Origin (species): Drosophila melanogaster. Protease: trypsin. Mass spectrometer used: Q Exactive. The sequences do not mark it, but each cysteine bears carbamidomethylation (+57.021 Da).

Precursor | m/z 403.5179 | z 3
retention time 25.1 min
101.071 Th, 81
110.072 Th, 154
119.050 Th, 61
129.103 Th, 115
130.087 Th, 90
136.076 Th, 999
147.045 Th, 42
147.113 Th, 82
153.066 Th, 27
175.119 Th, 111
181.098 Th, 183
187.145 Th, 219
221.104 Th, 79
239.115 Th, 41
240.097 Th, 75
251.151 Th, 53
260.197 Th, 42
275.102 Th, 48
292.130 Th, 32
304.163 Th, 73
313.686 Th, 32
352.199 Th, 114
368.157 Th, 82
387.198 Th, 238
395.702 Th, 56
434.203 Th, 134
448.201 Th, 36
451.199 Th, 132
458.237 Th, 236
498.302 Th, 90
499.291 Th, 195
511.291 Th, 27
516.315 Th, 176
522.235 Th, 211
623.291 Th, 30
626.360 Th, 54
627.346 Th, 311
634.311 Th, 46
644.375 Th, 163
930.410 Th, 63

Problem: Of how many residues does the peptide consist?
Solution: 10 amino acid residues.

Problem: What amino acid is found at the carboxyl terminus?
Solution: Residue: arginine (R).

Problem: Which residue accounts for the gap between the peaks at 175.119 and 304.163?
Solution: The gap comes to 129.044. The residue that fits is glutamate (E), residue mass 129.043.

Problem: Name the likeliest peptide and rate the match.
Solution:
1. TLHM[+15.9949]STAM[+15.9949]ER	secure, 98%

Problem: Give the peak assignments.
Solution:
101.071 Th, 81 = unassigned
110.072 Th, 154 = immonium H
119.050 Th, 61 = unassigned
129.103 Th, 115 = unassigned
130.087 Th, 90 = unassigned
136.076 Th, 999 = unassigned
147.045 Th, 42 = unassigned
147.113 Th, 82 = unassigned
153.066 Th, 27 = unassigned
175.119 Th, 111 = y1
181.098 Th, 183 = unassigned
187.145 Th, 219 = a2
221.104 Th, 79 = unassigned
239.115 Th, 41 = unassigned
240.097 Th, 75 = unassigned
251.151 Th, 53 = unassigned
260.197 Th, 42 = unassigned
275.102 Th, 48 = unassigned
292.130 Th, 32 = unassigned
304.163 Th, 73 = y2
313.686 Th, 32 = unassigned
352.199 Th, 114 = b3
368.157 Th, 82 = unassigned
387.198 Th, 238 = y3-CH4SO
395.702 Th, 56 = unassigned
434.203 Th, 134 = unassigned
448.201 Th, 36 = unassigned
451.199 Th, 132 = y3
458.237 Th, 236 = y4-CH4SO
498.302 Th, 90 = unassigned
499.291 Th, 195 = unassigned
511.291 Th, 27 = unassigned
516.315 Th, 176 = unassigned
522.235 Th, 211 = y4
623.291 Th, 30 = unassigned
626.360 Th, 54 = unassigned
627.346 Th, 311 = unassigned
634.311 Th, 46 = unassigned
644.375 Th, 163 = unassigned
930.410 Th, 63 = y8-CH4SO

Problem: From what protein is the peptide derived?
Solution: asparaginase (Dmel\CG8526, Q9VH61), residues 387 to 396.

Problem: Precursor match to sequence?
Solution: Taking 403.5181 as the calculated m/z, the error equals -0.6 ppm.

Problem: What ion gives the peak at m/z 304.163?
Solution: The ion y2 gives the peak at m/z 304.163; it corresponds to the last 2 residues (ER), charge 1+.

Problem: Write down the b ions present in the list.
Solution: b3.